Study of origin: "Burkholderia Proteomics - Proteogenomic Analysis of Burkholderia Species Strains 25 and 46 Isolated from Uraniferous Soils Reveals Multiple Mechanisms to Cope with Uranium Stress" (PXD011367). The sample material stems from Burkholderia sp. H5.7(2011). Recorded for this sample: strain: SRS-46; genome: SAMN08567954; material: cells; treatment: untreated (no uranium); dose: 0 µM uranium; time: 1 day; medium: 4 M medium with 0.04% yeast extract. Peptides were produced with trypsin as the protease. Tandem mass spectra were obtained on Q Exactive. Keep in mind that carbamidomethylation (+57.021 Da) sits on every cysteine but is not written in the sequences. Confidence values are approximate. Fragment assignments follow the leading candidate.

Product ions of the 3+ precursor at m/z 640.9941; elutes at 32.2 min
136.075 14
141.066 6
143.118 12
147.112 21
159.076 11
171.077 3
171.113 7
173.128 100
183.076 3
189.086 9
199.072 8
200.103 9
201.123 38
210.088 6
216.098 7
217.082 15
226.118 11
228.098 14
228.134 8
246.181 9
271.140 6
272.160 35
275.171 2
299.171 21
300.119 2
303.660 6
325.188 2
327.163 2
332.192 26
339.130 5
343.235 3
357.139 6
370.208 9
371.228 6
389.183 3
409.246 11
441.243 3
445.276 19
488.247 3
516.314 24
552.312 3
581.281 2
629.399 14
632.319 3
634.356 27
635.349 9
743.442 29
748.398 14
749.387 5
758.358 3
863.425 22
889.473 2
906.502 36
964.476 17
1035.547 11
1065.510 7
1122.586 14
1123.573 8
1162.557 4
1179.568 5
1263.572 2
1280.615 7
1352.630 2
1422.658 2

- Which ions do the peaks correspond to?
  147.112 [y1], 246.181 [y2], 409.246 [y3], 634.356 [y5], 748.398 [y6], 863.425 [y7], 964.476 [y8], 1065.510 [y9], 1179.568 [y10], 1280.615 [y11], 201.123 [b2], 272.160 [b3], 371.228 [b4], 581.281 [y10-H2O²⁺], 1263.572 [y11-NH3], 552.312 [b6-H2O], 173.128 [a2], 343.235 [a4], 143.118 [internal AV-CO], 171.113 [internal AV], 189.086 [internal TD-CO], 199.072 [internal TD-H2O], 200.103 [internal QA], 216.098 [internal TN], 217.082 [internal TD], 226.118 [internal PQ], 228.134 [internal VQ], 271.140 [internal QAA], 299.171 [internal AVQ], 370.208 [internal AVQA], 389.183 [internal PQY], 488.247 [internal PQYV], 136.075 [immonium Y]

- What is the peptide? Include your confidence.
  SIAVQAATNTTDNPQYVK
How sure: near certain
Other possibilities: none close
Looks chimeric with: GTSEYNLALGQK (2+, m/z 640.83): 159.076 [b2], 275.171 [y2], 332.192 [y3], 445.276 [y4], 516.314 [y5], 629.399 [y6], 743.442 [y7], 906.502 [y8], 1035.547 [y9], 1122.586 [y10]